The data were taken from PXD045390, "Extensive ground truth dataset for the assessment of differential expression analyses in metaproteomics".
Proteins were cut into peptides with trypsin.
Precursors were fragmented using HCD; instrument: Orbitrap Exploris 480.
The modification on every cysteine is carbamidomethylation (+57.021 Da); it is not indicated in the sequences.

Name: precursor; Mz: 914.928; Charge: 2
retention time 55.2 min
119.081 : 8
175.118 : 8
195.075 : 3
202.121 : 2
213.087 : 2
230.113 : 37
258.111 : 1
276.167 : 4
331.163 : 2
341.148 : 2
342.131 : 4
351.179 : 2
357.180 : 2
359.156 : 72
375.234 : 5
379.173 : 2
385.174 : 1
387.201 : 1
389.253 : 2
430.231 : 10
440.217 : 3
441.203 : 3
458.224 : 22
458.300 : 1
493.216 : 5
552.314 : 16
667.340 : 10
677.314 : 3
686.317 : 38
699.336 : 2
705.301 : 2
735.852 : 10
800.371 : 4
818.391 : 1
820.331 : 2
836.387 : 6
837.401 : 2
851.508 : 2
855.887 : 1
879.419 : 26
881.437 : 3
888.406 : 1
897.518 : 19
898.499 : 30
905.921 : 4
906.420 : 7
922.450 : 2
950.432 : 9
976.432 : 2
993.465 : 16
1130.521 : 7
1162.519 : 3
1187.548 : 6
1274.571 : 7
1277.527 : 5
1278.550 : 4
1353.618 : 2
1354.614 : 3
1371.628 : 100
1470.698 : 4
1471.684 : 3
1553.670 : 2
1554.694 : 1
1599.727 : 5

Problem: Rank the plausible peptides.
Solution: TQEVPSGHNPDDYITR
Reliability: 99%
Competing matches: none

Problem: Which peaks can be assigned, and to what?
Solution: 1371.628 (y12+), 359.156 (b3+), 686.317 (y12++), 230.113 (b2+), 879.419 (y7+), 458.224 (b4+), 552.314 (y4+), 993.465 (y8+), 735.852 (y13++), 667.340 (y5+), 430.231 (a4+), 950.432 (b9+), 175.118 (y1+), 906.420 (prec-NH3++), 1274.571 (y11+), 1130.521 (y9+), 1187.548 (y10+), 836.387 (b8+), 493.216 (internal-PSGHN), 1599.727 (y14+), 1277.527 (b12+), 800.371 (y14++), 276.167 (y2+), 342.131 (b3-NH3+), 1470.698 (y13+), 905.921 (prec-H2O++), 1354.614 (y12-NH3+), 677.314 (y12-H2O++), 1162.519 (b11+), 441.203 (b4-NH3+), 440.217 (b4-H2O+), 389.253 (y3+), 379.173 (internal-PSGH), 1353.618 (y12-H2O+), 202.121 (a2+), 341.148 (b3-H2O+), 1553.670 (b14+), 213.087 (b2-NH3+), 699.336 (b7+), 331.163 (a3+), 976.432 (y8-NH3+), 855.887 (y15-NH3++)